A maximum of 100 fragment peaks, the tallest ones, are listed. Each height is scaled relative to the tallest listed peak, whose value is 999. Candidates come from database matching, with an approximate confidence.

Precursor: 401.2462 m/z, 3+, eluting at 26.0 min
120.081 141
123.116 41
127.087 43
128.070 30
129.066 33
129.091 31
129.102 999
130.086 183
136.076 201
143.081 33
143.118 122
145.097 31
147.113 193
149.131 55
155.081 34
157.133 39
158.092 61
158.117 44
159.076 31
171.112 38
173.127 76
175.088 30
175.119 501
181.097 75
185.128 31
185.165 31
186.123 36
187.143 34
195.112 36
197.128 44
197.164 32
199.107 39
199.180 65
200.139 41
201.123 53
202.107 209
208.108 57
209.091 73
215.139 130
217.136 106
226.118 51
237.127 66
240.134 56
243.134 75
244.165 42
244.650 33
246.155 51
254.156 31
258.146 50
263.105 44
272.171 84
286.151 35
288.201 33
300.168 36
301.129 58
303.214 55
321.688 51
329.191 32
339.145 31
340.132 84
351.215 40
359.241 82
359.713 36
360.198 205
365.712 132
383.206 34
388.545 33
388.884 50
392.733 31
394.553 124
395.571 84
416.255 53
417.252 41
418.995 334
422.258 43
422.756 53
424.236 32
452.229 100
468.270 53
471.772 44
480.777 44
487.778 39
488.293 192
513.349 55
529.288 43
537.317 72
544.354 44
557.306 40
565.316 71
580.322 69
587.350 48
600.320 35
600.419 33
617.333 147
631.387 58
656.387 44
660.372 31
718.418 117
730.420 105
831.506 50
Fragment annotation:
- 158.092: y1-NH3
- 175.119: y1
- 246.155: y2
- 359.241: y3
- 359.713: y7++
- 395.571: parent-NH3+++
- 416.255: y8++
- 471.772: y9-H2O++
- 480.777: y9++
- 537.317: y10++
- 544.354: y5
- 631.387: y6
- 718.418: y7
- 831.506: y8
Match: KLEISSGKLAR
Confidence: 0.99
Chemical formula: C52H96N16O16 | Bond coverage: 9 of 10 | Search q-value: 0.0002 | Neutral mass: 1200.717 Da | Residues the ladder does not order: G7-K8
Likely co-fragmented peptide: QPMILEKGQR/3 at m/z 400.56, with b2 226.118, y3 360.198, y4 488.293, y5 617.333, y6 730.420

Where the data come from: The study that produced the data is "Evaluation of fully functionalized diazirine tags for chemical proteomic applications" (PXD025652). Sample from Homo sapiens. Photo-affinity labeling with fully functionalized diazirine tags was used to compare the proteins captured by different tags and probes in human cells. Labeled proteins were enriched on streptavidin and quantified by TMT 10-plex proteomics. Digestion protease: trypsin. Fragmentation by HCD; spectra measured on Orbitrap Fusion Lumos.